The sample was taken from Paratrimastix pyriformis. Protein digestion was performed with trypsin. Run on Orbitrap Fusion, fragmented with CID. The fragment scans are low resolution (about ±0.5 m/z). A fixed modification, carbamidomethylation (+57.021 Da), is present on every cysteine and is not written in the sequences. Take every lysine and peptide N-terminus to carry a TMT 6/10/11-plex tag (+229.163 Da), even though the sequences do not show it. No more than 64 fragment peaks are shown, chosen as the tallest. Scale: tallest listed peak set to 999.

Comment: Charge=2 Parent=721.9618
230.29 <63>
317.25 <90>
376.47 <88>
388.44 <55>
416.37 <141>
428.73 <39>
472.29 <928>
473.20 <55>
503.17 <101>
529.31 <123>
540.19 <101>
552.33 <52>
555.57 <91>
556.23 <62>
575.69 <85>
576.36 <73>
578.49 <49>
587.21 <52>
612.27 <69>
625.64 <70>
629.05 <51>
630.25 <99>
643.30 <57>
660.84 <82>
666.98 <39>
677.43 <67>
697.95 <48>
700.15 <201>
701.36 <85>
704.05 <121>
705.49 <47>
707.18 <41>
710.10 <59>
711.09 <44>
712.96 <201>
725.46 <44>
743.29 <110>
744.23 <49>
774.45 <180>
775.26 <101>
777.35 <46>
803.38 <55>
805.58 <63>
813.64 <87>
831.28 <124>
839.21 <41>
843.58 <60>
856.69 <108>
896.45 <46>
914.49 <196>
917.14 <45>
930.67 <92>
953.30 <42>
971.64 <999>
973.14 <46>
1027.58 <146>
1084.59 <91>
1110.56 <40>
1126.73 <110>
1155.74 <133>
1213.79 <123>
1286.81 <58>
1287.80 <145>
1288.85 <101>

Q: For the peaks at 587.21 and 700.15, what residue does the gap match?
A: Subtraction gives 112.94, which matches the residue mass of leucine or isoleucine (L/I) (113.08).

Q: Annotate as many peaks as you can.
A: y4 (472.29) | y5 (587.21) | y6 (700.15) | y7 (813.64) | y8 (914.49) | y9 (1027.58) | y10 (1126.73) | b1 (317.25) | b2 (416.37) | b3 (529.31) | b4 (630.25) | b5 (743.29) | b6 (856.69) | b7 (971.64) | b8 (1084.59) | b9 (1155.74) | y8-H2O (896.45) | b4-H2O (612.27) | b5-H2O (725.46) | precursor-H2O++ (712.96) | y4 isotope (473.20) | b5 isotope (744.23)

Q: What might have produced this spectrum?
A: SVLTLLDLALR (0.99)

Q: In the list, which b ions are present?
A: b1, b2, b3, b4, b5, b6, b7, b8 and b9.

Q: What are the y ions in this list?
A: y4, y5, y6, y7, y8, y9 and y10.